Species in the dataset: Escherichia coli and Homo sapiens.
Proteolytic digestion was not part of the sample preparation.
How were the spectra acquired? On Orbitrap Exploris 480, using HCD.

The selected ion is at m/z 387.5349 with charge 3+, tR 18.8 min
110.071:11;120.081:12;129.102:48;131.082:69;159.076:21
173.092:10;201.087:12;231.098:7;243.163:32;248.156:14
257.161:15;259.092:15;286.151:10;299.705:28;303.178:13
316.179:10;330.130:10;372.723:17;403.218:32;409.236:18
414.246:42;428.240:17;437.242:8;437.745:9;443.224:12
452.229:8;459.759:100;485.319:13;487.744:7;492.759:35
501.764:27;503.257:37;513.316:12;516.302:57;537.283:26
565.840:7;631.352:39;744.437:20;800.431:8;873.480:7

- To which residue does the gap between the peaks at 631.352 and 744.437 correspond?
  Subtraction gives 113.085, which matches the residue mass of leucine or isoleucine (L/I) (113.084).

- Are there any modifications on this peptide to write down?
  Modifications to report: none.

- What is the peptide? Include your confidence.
  1. SAEEIKDNRV | 99%

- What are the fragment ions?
  131.082 = a2; 159.076 = b2; 257.161 = y2-NH3; 316.179 = y5++; 330.130 = internal AEE; 372.723 = y6++; 428.240 = y7-H2O++; 437.242 = y7++; 437.745 = y7++ isotope; 492.759 = y8-H2O++; 501.764 = y8++; 503.257 = y4; 537.283 = y9++; 631.352 = y5; 744.437 = y6; 873.480 = y7

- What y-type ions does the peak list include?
  y4, y5, y6, y7, y8 and y9.